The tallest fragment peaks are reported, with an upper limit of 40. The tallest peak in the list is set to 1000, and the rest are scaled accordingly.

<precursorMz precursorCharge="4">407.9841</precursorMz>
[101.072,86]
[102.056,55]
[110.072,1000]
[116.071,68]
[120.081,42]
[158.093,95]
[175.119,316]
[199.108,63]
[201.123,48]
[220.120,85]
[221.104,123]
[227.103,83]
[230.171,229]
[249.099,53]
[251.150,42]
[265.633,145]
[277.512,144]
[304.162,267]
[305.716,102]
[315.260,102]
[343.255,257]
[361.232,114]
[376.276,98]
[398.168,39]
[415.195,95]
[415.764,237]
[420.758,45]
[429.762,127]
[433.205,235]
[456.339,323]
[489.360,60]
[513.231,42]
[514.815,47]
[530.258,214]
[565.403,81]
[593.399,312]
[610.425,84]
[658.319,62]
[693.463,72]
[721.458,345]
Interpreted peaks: imm(Q) (101.072); imm(E) (102.056); imm(H) (110.072); y1-NH3+ (158.093); y1+ (175.119); internal PE-CO (199.108); internal PE (227.103); whole tag (230.171); internal LH (251.150); y4++ (265.633); y2+ (304.162); a1+ (315.260); b1+ (343.255); b4++ (361.232); y3-H2O+ (415.195); b5-H2O++ (420.758); b5++ (429.762); y3+ (433.205); b2+ (456.339); y4-NH3+ (513.231); b7++ (514.815); y4+ (530.258); a3+ (565.403); b3+ (593.399); y6+ (658.319); a4+ (693.463); b4+ (721.458)
Best hit: [TMT6plex]-ILHQHLGAPEER [0.99]
Chemical formula: C69[13C]4H118N21[15N]O20
Calculated monoisotopic mass: 1627.8997 Da
Precursor mass error: +4.6 ppm
Intensity explained: 80%
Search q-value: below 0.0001
Protein's organism: Mus musculus

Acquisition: Sampled organism(s): Mus musculus. The sample: material: skeletal muscle. The peptides result from digestion with trypsin. MS used: Q Exactive HF.